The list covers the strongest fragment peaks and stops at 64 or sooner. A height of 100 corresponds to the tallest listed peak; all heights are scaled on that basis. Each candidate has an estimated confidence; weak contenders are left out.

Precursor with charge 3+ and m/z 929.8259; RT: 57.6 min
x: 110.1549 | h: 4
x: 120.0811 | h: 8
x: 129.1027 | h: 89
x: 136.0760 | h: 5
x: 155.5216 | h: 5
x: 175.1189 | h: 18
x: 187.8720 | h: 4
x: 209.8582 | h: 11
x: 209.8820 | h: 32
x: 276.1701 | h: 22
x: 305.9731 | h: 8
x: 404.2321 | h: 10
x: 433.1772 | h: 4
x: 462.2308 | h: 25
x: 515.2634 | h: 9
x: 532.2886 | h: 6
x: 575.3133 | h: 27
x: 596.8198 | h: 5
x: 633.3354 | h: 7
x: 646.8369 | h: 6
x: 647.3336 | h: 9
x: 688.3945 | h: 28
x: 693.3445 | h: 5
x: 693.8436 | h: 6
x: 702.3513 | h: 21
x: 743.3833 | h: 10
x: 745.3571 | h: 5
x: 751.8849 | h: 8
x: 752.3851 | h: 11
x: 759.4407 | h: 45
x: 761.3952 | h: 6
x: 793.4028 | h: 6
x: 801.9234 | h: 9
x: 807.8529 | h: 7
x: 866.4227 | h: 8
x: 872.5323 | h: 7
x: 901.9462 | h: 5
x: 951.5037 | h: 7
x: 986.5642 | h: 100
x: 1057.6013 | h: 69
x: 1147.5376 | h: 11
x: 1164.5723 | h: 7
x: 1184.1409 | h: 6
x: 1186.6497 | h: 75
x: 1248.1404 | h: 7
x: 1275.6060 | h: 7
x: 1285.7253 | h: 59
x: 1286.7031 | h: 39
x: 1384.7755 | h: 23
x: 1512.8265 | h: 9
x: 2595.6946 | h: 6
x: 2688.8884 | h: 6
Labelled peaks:
175.1189  y1 +R
462.2308  y4 +GTE
575.3133  y5 +I
688.3945  y6 +I
759.4407  y7 +A
872.5323  y8 +L
986.5642  y10 +GG
1057.6013  y11 +A
1186.6497  y12 +E
1285.7253  y13 +V
1384.7755  y14 +V
1512.8265  y15 +Q
276.1701  b2 +FK
404.2321  b3 +Q
532.2886  b4 +Q
633.3354  b5 +T
761.3952  b6 +Q
1147.5376  b9 +EEQ
702.3513  b11++ +KQ
751.8849  b12++ +V
1248.1404  y23-NH3++
515.2634  b4-NH3
743.3833  b6-H2O
693.3445  b11-H2O++
693.8436  b11-NH3++
120.0811  Imm-F
752.3851  b12++ iso1
Peptide call: FKQQTQEEQKQVVEAGGLAIIGTER 99%
PTMs: none
Elemental formula: C120H199N35O41
Error: -0.1 ppm
Cleavages seen: 18 of 24
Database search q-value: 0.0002
From protein: Protein translocase subunit SecA 1 (secA1, Q18CN0)
Residues whose order the peaks leave open: F1-K2, E7-Q9, G22-E24

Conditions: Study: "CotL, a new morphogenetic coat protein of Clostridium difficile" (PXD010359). Source species: Clostridioides difficile 630. Sample conditions: strain: 630; material: spores; extract: total spore proteins, urea 8 M. The peptides come from proteins digested with trypsin. The spectra come from Q Exactive HF, and fragmentation was by HCD.